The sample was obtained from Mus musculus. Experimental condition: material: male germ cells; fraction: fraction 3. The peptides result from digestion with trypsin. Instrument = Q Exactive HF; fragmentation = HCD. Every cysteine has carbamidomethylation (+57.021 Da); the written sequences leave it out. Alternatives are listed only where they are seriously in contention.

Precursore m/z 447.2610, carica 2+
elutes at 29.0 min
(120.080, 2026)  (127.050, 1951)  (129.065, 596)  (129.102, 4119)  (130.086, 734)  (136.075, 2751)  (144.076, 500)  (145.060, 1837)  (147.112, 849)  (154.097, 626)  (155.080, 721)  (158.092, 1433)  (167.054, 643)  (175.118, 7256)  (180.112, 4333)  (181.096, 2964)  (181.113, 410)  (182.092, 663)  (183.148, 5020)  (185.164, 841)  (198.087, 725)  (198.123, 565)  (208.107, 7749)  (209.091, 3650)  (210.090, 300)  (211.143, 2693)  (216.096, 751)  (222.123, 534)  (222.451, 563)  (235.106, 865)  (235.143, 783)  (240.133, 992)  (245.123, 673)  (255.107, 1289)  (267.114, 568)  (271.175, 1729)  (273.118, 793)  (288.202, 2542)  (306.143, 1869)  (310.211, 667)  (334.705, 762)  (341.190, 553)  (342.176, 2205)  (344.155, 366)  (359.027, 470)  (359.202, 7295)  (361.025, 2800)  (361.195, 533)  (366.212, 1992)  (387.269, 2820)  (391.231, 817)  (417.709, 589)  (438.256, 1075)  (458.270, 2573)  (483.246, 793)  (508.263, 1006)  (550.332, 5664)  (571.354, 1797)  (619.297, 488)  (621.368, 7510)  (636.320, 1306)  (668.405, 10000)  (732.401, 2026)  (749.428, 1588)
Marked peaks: {"y1 +R": 175.12, "y3 +PS": 359.20, "y4 +V": 458.27, "y5 +L": 571.35, "y6 +P": 668.41, "y6^2+": 334.71, "y1-17": 158.09, "y2-17": 245.12, "y3-18": 341.19, "y3-17": 342.18, "b2-18": 208.11, "b2-17": 209.09, "b3-17": 306.14, "a2": 198.12, "parent-18^2+": 438.26, "int. PLV": 310.21}
Proposed sequence: QPPLVPSR, probability 99%
Modified residues: none
Molecular formula: C40H68N12O11
Share of listed intensity explained: 39%
Source protein: Disabled homolog 2 (Dab2, P98078)
Taxon: Mus musculus
Residues the ladder does not order: Q1-P2, P6-S7
Probably mixed in: GSQAYVLR, 2+, precursor 447.24. Ions: b2 145.06, b3 273.12, y2 288.20, b4 344.16, y3 387.27, y4 550.33, y5 621.37, y6 749.43